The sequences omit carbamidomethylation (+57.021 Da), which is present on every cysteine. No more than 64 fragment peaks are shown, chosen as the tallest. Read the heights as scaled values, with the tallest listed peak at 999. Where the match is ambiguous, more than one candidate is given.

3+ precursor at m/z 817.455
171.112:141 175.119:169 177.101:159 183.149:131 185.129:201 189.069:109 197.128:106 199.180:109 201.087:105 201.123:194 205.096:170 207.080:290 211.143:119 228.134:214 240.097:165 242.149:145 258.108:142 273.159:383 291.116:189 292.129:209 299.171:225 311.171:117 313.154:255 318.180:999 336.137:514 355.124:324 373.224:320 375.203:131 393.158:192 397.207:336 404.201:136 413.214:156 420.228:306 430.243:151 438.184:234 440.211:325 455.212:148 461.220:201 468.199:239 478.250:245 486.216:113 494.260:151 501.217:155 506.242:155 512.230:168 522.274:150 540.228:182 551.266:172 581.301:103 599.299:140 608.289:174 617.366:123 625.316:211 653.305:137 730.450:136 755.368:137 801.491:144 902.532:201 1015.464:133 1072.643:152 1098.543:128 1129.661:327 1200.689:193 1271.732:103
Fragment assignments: 175.119 [y1], 240.097 [b2-H2O], 258.108 [b2], 355.124 [b3-H2O], 486.216 [b4], 581.301 [b5-H2O], 599.299 [b5], 617.366 [y5], 730.450 [y6], 801.491 [y7], 902.532 [y8], 1072.643 [y10], 1129.661 [y11], 1200.689 [y12], 1271.732 [y13]
Top candidate: EQDILPLADALAAGGLTALEVTLR [near certain, 99%]
Calculated monoisotopic mass: 2449.3428 Da
Explained intensity: 20%
Bonds covered: 12 of 23
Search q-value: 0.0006
Observed mass: 2449.343 Da

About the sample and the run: Enzyme: trypsin. The peptide ions were fragmented by HCD; the mass spectrometer was Q Exactive.